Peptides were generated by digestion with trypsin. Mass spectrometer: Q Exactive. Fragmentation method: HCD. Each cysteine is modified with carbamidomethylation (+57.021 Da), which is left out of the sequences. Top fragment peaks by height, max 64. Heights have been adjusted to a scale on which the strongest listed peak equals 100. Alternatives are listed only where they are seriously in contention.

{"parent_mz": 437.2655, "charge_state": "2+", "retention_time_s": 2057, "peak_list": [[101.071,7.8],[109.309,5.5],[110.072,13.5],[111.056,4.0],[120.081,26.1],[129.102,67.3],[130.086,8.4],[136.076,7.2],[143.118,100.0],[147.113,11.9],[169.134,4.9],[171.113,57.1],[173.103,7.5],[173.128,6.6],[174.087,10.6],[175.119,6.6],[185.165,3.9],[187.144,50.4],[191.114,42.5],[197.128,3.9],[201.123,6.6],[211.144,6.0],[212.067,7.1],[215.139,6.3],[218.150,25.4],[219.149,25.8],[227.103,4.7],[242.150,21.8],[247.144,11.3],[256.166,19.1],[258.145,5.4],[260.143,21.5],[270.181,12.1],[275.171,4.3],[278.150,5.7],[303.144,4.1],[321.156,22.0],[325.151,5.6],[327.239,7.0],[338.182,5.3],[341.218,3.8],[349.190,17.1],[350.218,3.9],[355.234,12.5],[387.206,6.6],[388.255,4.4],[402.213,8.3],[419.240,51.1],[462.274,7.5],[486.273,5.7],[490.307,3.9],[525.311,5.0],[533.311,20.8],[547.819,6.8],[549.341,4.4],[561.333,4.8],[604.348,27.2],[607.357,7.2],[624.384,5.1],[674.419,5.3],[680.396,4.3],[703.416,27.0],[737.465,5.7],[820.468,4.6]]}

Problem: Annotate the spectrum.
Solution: y2 +KA at 218.150, y3 +M at 349.190, y4 +L at 462.274, y5 +A at 533.311, y6 +A at 604.348, y7 +V at 703.416, b2 +AV at 171.113, b3 +V at 270.181, b4 +A at 341.218, y2-NH3 at 201.123, a2 at 143.118, int(VAA) at 242.150, int(AAL) at 256.166, int(VAAL) at 355.234, int(AALM) at 387.206

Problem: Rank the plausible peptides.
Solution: AVVAALMKA (99%)

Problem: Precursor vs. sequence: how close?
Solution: Taking 437.2650 as the calculated m/z, the error equals +1.2 ppm.

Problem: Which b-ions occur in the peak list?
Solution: b2, b3 and b4.

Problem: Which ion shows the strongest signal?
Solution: m/z 143.118 is assigned as a2, that is, the first 2 residues (AV), charge 1+, minus CO.

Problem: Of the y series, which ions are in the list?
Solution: y2, y3, y4, y5, y6 and y7.